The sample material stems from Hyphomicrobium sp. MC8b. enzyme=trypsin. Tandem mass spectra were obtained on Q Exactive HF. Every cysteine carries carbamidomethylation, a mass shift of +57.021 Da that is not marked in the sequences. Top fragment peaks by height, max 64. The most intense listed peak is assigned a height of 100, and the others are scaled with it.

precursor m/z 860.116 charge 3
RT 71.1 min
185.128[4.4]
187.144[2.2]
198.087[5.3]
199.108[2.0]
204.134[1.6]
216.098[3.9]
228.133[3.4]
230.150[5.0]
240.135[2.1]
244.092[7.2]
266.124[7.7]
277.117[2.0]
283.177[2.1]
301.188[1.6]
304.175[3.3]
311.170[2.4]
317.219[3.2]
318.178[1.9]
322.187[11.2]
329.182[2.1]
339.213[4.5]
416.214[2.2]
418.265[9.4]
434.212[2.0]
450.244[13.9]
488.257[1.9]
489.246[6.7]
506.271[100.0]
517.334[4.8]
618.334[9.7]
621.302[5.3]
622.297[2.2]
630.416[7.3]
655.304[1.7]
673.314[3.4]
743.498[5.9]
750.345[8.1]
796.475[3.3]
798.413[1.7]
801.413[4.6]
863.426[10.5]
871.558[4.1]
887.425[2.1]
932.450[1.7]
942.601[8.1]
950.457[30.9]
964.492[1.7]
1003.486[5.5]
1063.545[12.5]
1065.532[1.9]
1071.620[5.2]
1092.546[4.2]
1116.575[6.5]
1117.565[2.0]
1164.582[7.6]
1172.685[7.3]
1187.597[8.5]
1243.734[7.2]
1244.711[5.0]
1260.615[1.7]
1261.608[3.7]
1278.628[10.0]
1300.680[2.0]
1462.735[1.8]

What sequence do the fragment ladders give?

With a charge of 3+, the precursor at m/z 860.116 amounts to 2577.326 Da as a neutral molecule.

Stepping through the y ions from the C-terminus, beginning from water plus a proton (19.018):
y2 322.187: +303.169 = maybe F + R; order not shown
y4 506.271: +184.084 = maybe P + S; order not shown
y5 621.302: +115.031 = D
y6 750.345: +129.043 = E
y7 863.426: +113.081 = L/I
y8 950.457: +87.031 = S
y9 1063.545: +113.088 = L/I
y10 1164.582: +101.037 = T
y11 1278.628: +114.046 = N
y13 1462.735: +184.107 = maybe A + L/I; order not shown
Remaining mass between the last y ion and MH+: 1115.60 = unidentified residues

With a proton (1.007) as the starting point, the b ladder from the N-terminus reads:
b2 230.150: +229.143 = maybe K + T; order not shown
b3 301.188: +71.038 = A
b4 416.214: +115.026 = D
b6 673.314: +257.100 = maybe A + W, or C(+57.02) + P, or E + Q; order not shown
b7 801.413: +128.099 = K
b8 932.450: +131.037 = M
b9 1003.486: +71.036 = A
b10 1116.575: +113.089 = L/I
b11 1187.597: +71.022 = A
b12 1300.680: +113.083 = L/I

Result: <gap 229.143>AD<gap 257.100>KMALALNTLSLED<gap 184.084><gap 303.169>, incomplete where a mass is shown. L = Leu or Ile.

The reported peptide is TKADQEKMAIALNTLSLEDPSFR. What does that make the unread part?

Gap 229.143 -> TK (229.143)
Gap 257.100 -> QE (257.101)
Gap 184.084 -> PS (184.085)
Gap 303.169 -> FR (303.170)
The peptide's calculated mass is 2577.311 Da.

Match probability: 90%
What each peak is:
ion	m/z
y4	506.271
y8	950.457
y9	1063.545
y2	322.187
y7	863.426
y11	1278.628
b11	1187.597
y6	750.345
y10	1164.582
int(DQ)	244.092
y4-NH3	489.246
b10	1116.575
b9	1003.486
y5	621.302
int(NT-H2O)	198.087
b2	230.150
b7	801.413
int(AI)	185.128
int(NT)	216.098
y11-NH3	1261.608
int(LN)	228.133
b6	673.314
y2-H2O	304.175
int(LNT-H2O)	311.170
b4	416.214
b3-H2O	283.177
int(LNT)	329.182
b12	1300.680
y4-H2O	488.257
y13	1462.735
y11-H2O	1260.615
b6-H2O	655.304
b8	932.450
b3	301.188